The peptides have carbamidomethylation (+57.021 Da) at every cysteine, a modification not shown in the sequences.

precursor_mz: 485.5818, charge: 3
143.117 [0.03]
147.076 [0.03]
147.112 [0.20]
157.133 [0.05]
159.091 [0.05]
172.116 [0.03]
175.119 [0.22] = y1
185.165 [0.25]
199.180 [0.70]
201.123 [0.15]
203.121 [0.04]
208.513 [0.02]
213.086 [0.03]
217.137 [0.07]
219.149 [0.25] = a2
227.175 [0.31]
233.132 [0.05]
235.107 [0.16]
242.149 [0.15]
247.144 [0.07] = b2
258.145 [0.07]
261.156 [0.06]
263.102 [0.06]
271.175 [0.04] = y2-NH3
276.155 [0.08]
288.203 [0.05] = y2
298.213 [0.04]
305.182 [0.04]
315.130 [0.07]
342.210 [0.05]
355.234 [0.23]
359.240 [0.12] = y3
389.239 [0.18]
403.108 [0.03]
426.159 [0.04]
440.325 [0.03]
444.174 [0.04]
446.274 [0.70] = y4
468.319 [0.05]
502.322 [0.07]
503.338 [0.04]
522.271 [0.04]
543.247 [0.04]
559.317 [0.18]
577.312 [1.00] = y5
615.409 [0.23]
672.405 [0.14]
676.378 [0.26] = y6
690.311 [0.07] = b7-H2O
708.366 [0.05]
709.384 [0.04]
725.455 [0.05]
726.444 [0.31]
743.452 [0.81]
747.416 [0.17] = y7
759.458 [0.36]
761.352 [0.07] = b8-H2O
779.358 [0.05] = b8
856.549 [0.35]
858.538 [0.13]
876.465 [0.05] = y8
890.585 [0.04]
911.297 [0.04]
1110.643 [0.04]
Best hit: FVSSGTEAVMSALR 0.99
Mods: none
Chemical formula: C62H103N17O21S
Theoretical neutral mass: 1453.7235 Da
Precursor error: +0.0 ppm
Cleavages seen: 9 of 13
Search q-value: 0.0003
From protein: Glutamate-1-semialdehyde 2,1-aminomutase (hemL, Q6MHT9)
Position in protein: 113-126
Species: Bdellovibrio bacteriovorus
Precursor neutral mass: 1453.724 Da
Probably mixed in: ILQLLIEK, charge 2, m/z 485.32; its peaks: y1 = 147.11 | b2 = 227.18 | y2 = 276.16 | b3 = 355.23 | y3 = 389.24 | b4 = 468.32 | y4 = 502.32 | y5 = 615.41 | y7 = 856.55

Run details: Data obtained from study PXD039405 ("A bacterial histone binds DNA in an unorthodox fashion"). The sample: organism: Bdellovibrio bacteriovorus; material: cells; extract: whole cell extract; method: Q Exactive, HCD, 120 min gradient. Protein digestion was performed with trypsin. Fragmentation was carried out by HCD.